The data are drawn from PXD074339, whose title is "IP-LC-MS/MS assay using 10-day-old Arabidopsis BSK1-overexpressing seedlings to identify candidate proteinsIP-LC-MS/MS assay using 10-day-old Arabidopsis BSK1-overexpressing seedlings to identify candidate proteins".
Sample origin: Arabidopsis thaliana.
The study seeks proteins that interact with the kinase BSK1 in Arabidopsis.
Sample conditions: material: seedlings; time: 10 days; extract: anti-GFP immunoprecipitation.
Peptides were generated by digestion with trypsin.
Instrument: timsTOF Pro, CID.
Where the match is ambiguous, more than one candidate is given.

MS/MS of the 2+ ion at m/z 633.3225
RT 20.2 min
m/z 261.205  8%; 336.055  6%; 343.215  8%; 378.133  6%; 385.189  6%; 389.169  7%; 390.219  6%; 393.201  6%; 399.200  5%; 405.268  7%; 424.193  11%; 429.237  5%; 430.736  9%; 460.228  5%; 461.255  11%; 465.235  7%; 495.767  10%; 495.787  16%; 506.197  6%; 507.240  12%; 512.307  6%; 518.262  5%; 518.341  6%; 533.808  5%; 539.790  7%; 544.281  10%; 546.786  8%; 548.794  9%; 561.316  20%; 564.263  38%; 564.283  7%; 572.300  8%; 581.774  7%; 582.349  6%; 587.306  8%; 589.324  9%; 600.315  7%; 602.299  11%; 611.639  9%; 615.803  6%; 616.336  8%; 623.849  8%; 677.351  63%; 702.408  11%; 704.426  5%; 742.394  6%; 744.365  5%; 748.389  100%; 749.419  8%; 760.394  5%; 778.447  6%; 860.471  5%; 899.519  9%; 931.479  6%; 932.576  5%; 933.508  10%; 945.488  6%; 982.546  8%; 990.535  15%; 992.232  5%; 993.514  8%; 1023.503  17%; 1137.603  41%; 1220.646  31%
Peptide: GAFGK(cam)ALGTC(cam)AR
Assignment confidence: leaning, 75%
Precursor neutral mass: 1264.630 Da
Peak labels:
389.169,y3-NH3
390.219,internal FGK(cam)
430.736,b9++
461.255,internal AFGK(cam)
495.767,y9++
507.240,y4
564.263,y5
572.300,b6-NH3
589.324,b6
677.351,y6
702.408,b7
742.394,b8-NH3
748.389,y7
860.471,b9
933.508,y8
990.535,y9
1137.603,y10